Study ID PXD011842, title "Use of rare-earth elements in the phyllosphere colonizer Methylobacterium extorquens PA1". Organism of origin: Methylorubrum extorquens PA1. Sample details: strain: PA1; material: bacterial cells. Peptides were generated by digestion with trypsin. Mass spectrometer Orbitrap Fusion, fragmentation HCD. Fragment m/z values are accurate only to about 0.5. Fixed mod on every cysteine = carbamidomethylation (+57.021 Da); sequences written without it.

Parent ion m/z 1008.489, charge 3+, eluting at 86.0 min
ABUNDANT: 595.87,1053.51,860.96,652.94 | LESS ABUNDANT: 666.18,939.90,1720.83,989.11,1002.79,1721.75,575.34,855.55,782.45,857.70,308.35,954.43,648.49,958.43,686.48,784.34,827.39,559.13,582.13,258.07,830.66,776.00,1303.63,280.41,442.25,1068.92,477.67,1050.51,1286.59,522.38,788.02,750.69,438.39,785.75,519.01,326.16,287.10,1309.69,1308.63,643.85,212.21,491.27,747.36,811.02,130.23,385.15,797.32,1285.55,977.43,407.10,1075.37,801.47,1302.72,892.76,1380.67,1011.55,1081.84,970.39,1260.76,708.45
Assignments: {"b4": 407.10, "b8++": 442.25, "b9++": 477.67, "b5": 522.38, "b11++": 595.87, "b7": 784.34, "y15++": 860.96, "b17++": 939.90, "b9": 954.43, "precursor-H2O+++": 1002.79, "b10": 1053.51, "y9": 1075.37, "b12-H2O": 1285.55, "b12": 1303.63, "y11": 1309.69, "y12": 1380.67, "y15": 1720.83, "y15 iso1": 1721.75}
Proposed sequence: HGVIDDFVAVHIPENAYAEQWDAEGLK (prob. 99%)
PTMs: none | Theoretical neutral mass: 3022.4461 Da | Bonds covered: 12 of 26 | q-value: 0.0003 | Protein: Protein translocase subunit SecA (secA, B7KUB4) | Residues: 714-740 | Observed mass: 3022.445 Da